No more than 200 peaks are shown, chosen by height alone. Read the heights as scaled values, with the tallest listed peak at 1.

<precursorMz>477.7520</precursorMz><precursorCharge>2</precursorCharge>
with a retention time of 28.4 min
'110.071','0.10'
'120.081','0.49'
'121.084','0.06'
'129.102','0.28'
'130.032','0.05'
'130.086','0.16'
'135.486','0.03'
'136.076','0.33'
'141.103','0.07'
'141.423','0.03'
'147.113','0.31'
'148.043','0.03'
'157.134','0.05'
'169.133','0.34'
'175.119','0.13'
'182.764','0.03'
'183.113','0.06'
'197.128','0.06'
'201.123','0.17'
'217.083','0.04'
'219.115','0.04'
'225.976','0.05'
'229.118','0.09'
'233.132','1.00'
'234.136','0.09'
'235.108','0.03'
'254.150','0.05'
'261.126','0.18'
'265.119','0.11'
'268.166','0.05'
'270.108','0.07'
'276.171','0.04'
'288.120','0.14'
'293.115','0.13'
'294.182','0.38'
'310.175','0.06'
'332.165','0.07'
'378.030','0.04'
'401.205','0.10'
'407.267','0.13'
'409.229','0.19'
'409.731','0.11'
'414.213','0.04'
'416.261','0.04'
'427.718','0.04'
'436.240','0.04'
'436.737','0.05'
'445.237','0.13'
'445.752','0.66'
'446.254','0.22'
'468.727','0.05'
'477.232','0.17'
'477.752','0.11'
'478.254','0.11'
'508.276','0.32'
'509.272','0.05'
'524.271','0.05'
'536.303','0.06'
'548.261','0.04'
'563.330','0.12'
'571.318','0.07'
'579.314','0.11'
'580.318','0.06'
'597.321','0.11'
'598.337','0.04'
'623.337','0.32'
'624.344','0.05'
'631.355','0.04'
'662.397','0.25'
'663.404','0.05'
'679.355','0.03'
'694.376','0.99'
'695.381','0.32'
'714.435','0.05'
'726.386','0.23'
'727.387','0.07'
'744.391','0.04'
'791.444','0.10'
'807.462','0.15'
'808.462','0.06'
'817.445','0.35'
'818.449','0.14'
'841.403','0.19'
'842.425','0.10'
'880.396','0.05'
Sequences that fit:
1. M[Oxidation]IASEIFK - 0.99
PTMs: oxidation on M1 | Molecular formula: C43H71N9O13S | Calculated monoisotopic mass: 953.4892 Da | Mass error: +0.3 ppm | Share of listed intensity explained: 57% | Bond coverage: 7 of 7 | Measured neutral mass: 953.489 Da | Stretches of unproven order: none
Ion assignments: imm(F) = 120.081 | imm(F) iso1 = 121.084 | y1-H2O = 129.102 | y1-NH3 = 130.086 | y1 = 147.113 | b2-CH4SO = 197.128 | a2 = 233.132 | a2 iso1 = 234.136 | b2 = 261.126 | b3-CH4SO = 268.166 | int. ASE-H2O = 270.108 | y2-H2O = 276.171 | int. ASE = 288.120 | y2 = 294.182 | b3 = 332.165 | int. IASE = 401.205 | y3 = 407.267 | parent-CH4SO^2 = 445.752 | parent-CH4SO^2 iso1 = 446.254 | int. SEIF = 477.232 | parent^2 = 477.752 | parent^2 iso1 = 478.254 | y4 = 536.303 | b6-CH4SO = 597.321 | y5 = 623.337 | y5 iso1 = 624.344 | y6 = 694.376 | y6 iso1 = 695.381 | b7-CH4SO = 744.391 | y7 = 807.462 | y7 iso1 = 808.462
Further peaks fit a co-eluting peptide: YEVFLQR/2 at m/z 477.76, with y1 = 175.119 | b2 = 293.115 | y3 = 416.261 | y4 = 563.330 | y5 = 662.397 | y6 = 791.444

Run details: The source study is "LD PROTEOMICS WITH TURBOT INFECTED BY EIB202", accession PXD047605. The biological material was derived from Scophthalmus maximus. Conditions of this sample: material: liver lipid droplets; time: 48 hours post-injection; treatment: PBS injection (control). Proteins were cut into peptides with trypsin. Acquisition: HCD on Q Exactive HF.